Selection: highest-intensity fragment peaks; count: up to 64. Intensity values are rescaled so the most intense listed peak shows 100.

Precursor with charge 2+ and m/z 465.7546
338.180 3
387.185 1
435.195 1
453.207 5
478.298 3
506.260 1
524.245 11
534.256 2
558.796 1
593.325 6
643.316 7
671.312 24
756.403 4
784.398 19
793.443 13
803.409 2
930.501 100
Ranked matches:
  HK(+72.02)DAFLK (75%)
Observed mass: 929.495 Da
Ions assigned:
338.180 3 b2
387.185 1 int K(+72.02)DA
435.195 1 b3-H2O
453.207 5 b3
478.298 3 y4
506.260 1 ?
524.245 11 b4
534.256 2 int K(+72.02)DAF
558.796 1 ?
593.325 6 y5
643.316 7 a5
671.312 24 b5
756.403 4 a6
784.398 19 b6
793.443 13 y6
803.409 2 ?
930.501 100 parent

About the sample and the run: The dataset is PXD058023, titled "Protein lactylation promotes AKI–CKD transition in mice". Taxonomy: Mus musculus. Conditions of this sample: material: kidney. Digestion of the proteins employed trypsin. Spectra were acquired on timsTOF Pro. Processing: isotope clusters collapsed and converted to charge 1; other peaks left as measured.